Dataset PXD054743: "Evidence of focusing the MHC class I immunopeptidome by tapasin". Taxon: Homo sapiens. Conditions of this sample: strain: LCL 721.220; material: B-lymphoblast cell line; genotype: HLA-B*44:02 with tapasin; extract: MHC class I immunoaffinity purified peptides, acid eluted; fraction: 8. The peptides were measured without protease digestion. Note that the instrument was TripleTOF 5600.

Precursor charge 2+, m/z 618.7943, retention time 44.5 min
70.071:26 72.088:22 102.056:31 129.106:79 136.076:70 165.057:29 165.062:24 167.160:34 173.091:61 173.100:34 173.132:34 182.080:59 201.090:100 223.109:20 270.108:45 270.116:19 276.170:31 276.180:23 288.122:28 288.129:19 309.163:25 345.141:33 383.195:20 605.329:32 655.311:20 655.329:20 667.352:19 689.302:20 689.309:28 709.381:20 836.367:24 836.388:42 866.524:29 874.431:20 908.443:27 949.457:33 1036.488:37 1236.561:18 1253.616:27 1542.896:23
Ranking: {"AESLFKESYY": 0.99}
Chemical formula: C58H81N11O19
Calculated monoisotopic mass: 1235.5710 Da
Precursor error: +2.4 ppm
Backbone bonds with an ion: 6 of 9
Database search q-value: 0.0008
Labelled peaks:
ion	m/z
y1	182.080
y2	345.141
y5	689.309
y6	836.388
y7	949.457
y8	1036.488
b2	201.090
b3	288.122
b3-H2O	270.108
b4-H2O	383.195
b8-H2O	874.431
a2	173.091
internal FK	276.170
Imm-Y	136.076